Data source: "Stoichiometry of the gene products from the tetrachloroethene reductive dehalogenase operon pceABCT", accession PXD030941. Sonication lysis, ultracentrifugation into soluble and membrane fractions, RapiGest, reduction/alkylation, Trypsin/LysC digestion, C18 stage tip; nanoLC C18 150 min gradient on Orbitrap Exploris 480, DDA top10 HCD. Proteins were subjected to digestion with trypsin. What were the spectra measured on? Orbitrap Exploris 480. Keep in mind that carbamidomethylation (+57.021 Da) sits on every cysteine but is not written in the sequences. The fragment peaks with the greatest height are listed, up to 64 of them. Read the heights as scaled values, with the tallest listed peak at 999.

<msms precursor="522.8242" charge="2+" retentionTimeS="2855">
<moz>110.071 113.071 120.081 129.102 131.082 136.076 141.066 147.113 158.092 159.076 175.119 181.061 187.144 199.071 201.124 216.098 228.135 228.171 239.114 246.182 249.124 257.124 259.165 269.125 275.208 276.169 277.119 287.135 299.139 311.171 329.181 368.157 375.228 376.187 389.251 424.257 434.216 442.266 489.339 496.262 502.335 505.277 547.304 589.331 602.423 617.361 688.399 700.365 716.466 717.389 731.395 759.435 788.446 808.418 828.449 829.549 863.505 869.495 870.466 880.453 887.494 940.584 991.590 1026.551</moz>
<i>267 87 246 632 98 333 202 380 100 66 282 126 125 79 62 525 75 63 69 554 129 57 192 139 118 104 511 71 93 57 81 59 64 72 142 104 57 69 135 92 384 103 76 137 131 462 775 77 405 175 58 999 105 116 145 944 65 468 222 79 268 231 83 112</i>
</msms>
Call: SQLNLTLKK
Assignment confidence: confident
Calculated monoisotopic mass: 1043.6339 Da
Mass error: -0.0 ppm
Matched intensity: 28%
Bonds covered: 6 of 8
Cleavage: one end was not made by the enzyme
Ions assigned: 129.102: y1-H2O | 147.113: y1 | 199.071: b2-NH3 | 216.098: b2 | 275.208: y2 | 311.171: b3-H2O | 329.181: b3 | 442.266: internal-LNLT | 489.339: y4 | 602.423: y5 | 716.466: y6 | 829.549: y7 | 940.584: y8-NH3